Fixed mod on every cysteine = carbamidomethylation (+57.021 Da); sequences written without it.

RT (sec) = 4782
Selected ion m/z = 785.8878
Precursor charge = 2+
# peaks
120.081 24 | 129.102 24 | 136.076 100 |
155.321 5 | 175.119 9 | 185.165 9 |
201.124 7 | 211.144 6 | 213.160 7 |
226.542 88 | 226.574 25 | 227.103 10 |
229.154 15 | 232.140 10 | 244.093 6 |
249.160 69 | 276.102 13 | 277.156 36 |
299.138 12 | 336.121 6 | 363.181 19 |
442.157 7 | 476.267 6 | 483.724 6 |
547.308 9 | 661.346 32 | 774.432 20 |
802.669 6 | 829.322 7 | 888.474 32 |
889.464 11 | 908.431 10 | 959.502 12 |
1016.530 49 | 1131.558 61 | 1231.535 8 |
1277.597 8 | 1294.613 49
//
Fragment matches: y1 175.12; y2 232.14; y3 363.18; y4 476.27; y5 547.31; y6 661.35; y7 774.43; y8 888.47; y9 959.50; y10 1016.53; y11 1131.56; y12 1294.61; b2 277.16; y12-NH3 1277.60; a2 249.16; internal DGA 244.09; internal YDG 336.12; immonium Y 136.08
Candidate sequences:
- LYYDGANLNAIMGR: 0.99
Mods: none | Chemical formula: C69H107N19O21S | Mass error: +0.1 ppm | Share of listed intensity explained: 64% | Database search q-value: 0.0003 | Specificity: one end was not made by the enzyme | Order not fixed by the main ion series: L1-Y2

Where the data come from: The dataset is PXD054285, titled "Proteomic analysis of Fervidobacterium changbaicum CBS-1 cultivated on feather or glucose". Biological source: Fervidobacterium changbaicum. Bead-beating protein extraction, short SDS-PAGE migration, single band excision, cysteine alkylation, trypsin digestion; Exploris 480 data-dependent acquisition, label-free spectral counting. Digestion was done with trypsin. Mass spectrometer: Orbitrap Exploris 480.